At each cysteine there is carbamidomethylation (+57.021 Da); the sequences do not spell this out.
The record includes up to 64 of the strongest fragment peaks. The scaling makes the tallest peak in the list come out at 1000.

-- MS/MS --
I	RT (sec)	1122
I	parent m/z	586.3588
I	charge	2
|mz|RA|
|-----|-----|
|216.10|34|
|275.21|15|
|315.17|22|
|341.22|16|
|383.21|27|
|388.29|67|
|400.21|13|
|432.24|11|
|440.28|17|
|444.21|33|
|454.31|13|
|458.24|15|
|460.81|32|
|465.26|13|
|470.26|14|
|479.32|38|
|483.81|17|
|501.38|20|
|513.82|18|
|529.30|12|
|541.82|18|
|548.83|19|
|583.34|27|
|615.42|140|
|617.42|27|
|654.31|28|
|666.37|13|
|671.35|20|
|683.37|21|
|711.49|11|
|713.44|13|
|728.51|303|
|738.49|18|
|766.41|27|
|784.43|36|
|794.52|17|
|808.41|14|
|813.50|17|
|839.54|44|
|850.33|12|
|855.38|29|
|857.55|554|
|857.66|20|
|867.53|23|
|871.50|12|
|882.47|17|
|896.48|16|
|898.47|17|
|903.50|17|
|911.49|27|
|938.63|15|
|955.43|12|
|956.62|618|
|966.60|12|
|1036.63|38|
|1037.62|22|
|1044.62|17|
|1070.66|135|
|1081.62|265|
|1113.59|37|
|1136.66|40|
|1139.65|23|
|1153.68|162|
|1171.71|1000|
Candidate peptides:
#1 TNVEINILKK (confidence 0.99)
Chemical formula: C52H94N14O16
Precursor mass error: +5.0 ppm
Bond coverage: 8 of 9
Order not fixed by the main ion series: none
Ion assignments: {"275.21": "y2", "388.29": "y3", "501.38": "y4", "615.42": "y5", "728.51": "y6", "857.55": "y7", "956.62": "y8", "1070.66": "y9", "216.10": "b2", "315.17": "b3", "444.21": "b4", "671.35": "b6", "784.43": "b7", "711.49": "y6-NH3", "839.54": "y7-H2O", "938.63": "y8-H2O", "654.31": "b6-NH3", "766.41": "b7-H2O", "1171.71": "parent", "454.31": "internal INIL", "470.26": "internal EINI"}

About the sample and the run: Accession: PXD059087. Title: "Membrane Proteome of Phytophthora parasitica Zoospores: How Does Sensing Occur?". Organism(s): Phytophthora nicotianae. Enzyme used for proteolysis: trypsin. Note that the instrument was timsTOF Pro.